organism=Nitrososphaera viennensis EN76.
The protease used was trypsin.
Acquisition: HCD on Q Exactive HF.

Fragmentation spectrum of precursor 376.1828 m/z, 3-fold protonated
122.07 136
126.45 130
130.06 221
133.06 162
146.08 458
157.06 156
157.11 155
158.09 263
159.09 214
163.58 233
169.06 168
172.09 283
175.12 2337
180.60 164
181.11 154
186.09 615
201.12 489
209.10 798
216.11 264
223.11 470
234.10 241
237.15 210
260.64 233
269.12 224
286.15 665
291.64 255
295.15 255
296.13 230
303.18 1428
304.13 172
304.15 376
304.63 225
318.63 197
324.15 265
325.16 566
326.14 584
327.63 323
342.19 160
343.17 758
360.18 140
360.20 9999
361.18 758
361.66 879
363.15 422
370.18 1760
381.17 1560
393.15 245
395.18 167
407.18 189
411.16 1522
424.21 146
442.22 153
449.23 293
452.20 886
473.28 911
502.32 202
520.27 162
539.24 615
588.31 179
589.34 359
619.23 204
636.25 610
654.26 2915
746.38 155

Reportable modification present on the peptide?
No reportable modification.

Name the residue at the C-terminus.
R, arginine.

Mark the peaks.
175.12: y(1) +R; 303.18: y(2) +Q; 360.20: y(3) +G; 180.60: y(3)²⁺; 473.28: y(4) +L; 237.15: y(4)²⁺; 588.31: y(5) +D; 746.38: y(7) +AS; 442.22: y(8)²⁺ +H; 381.17: b(3) +GWH; 452.20: b(4) +A; 539.24: b(5) +S; 654.26: b(6) +D; 327.63: b(6)²⁺; 157.11: y(1)-H2O; 158.09: y(1)-NH3; 286.15: y(2)-NH3; 342.19: y(3)-H2O; 343.17: y(3)-NH3; 172.09: y(3)-NH3²⁺; 363.15: b(3)-H2O; 636.25: b(6)-H2O; 318.63: b(6)-H2O²⁺; 216.11: a(2); 424.21: a(4); 370.18: parent-H2O³⁺; 181.11: internal-HA-CO; 186.09: internal-GQ; 209.10: internal-HA; 296.13: internal-HAS; 324.15: internal-WH; 395.18: internal-WHA; 411.16: internal-HASD; 159.09: imm W

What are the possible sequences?
  GWHASDLGQR 0.99

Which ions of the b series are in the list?
b3, b4, b5 and b6.

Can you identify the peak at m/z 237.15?
The peak at m/z 237.15 is y(4)²⁺: the last 4 residues (LGQR), charge 2+.